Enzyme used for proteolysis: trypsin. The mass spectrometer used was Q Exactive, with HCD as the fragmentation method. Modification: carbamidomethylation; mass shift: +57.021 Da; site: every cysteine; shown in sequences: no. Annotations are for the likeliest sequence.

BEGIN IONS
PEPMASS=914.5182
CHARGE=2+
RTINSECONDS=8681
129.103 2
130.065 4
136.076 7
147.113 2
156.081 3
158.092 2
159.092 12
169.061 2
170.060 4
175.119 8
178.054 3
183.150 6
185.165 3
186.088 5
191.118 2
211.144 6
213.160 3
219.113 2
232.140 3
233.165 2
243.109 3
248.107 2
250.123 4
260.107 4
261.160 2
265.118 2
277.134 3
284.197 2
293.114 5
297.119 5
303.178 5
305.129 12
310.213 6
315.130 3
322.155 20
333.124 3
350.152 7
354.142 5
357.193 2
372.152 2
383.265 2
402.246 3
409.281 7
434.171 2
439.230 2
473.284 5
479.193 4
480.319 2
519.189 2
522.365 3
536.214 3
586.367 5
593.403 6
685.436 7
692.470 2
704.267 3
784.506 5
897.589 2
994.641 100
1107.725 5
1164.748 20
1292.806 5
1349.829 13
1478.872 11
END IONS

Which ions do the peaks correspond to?
175.12 (y1), 232.14 (y2), 303.18 (y3), 402.25 (y4), 473.28 (y5), 586.37 (y6), 685.44 (y7), 784.51 (y8), 897.59 (y9), 994.64 (y10), 1107.73 (y11), 1164.75 (y12), 1292.81 (y13), 1349.83 (y14), 1478.87 (y15), 350.15 (b2), 479.19 (b3), 536.21 (b4), 158.09 (y1-NH3), 704.27 (b6-NH3), 322.16 (a2), 183.15 (int IP-CO), 185.17 (int LV-CO), 186.09 (int GQ), 211.14 (int IP), 213.16 (int LV), 243.11 (int GQG), 265.12 (int YE-CO), 284.20 (int VIA), 293.11 (int YE), 297.12 (int EGQ-H2O), 310.21 (int PLV), 315.13 (int EGQ), 372.15 (int EGQG), 383.27 (int VVIA), 409.28 (int PLVV), 522.37 (int PLVVI), 593.40 (int PLVVIA), 136.08 (imm(Y)), 159.09 (imm(W))

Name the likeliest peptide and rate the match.
WYEGQGIPLVVIAVAGR, probability 90%